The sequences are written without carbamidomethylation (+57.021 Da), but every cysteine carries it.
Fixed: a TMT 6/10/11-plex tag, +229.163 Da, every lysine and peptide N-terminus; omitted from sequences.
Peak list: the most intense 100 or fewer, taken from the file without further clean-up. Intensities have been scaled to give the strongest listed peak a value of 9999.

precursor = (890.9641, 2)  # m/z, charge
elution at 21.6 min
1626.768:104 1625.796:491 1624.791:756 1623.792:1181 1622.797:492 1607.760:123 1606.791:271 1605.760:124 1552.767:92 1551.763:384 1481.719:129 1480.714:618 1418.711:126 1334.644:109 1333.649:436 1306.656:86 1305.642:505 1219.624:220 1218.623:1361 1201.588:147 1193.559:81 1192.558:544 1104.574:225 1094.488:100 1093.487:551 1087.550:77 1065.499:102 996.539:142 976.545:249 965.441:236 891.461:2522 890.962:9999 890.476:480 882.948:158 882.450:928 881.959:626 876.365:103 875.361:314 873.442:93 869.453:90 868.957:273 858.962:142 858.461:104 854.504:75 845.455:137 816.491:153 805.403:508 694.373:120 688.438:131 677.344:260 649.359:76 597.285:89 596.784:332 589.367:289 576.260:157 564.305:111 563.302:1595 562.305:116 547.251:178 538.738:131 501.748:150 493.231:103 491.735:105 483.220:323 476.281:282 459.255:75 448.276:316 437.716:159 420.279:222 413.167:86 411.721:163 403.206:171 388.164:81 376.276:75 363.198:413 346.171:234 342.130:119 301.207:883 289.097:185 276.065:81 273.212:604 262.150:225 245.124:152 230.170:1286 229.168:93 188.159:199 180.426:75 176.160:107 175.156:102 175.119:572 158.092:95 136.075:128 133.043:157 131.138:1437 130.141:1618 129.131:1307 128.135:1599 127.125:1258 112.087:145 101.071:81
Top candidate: AFDNQCQVLITSR (99%)
Monoisotopic mass: 1779.9141 Da
Explained intensity: 79%
Backbone bonds with an ion: 12 of 12
Source protein: Apoptotic protease-activating factor 1 (APAF1, A0A8V0Y7E8)
Neutral mass: 1779.914 Da
Stretches of unproven order: none
Peak identities:
ion	m/z
precursor++	890.962
precursor++ M+1	891.461
reporter ion	130.141
reporter ion	128.135
b3	563.302
reporter ion	131.138
y10	1218.623
reporter ion	129.131
tag ion	230.170
reporter ion	127.125
precursor-NH3++	882.450
b1	301.207
precursor-H2O++	881.959
y12	1480.714
a1	273.212
y1	175.119
b7	1093.487
b8	1192.558
b5	805.403
b9	1305.642
y11	1333.649
y3	363.198
b2	448.276
y5	589.367
y4	476.281
b12	1606.791
b4	677.344
b6	965.441
y3-NH3	346.171
y9	1104.574
y2	262.150
a2	420.279
y10 M+1	1219.624
internal-QC	289.097
precursor-NH3++ M+1	882.948
Imm-C(cam)	133.043
y7	816.491
y2-NH3	245.124
y10-NH3	1201.588
Imm-R-NH3	112.087
y6	688.438
y12 M+1	1481.719
b3 M+1	564.305
y11 M+1	1334.644
a7	1065.499
b7 M+1	1094.488
y1-NH3	158.092
b9 M+1	1306.656
internal-CQV	388.164
b8 M+1	1193.559
Imm-Q	101.071
y9-NH3	1087.550
y4-NH3	459.255

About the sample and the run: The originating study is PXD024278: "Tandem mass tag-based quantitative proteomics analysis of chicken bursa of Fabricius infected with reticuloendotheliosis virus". This sample is of Gallus gallus origin. Experimental condition: strain: specific-pathogen-free chicken; material: bursa of Fabricius; fraction: 5. Proteins were subjected to digestion with trypsin. Fragmentation: HCD; instrument: Q Exactive Plus.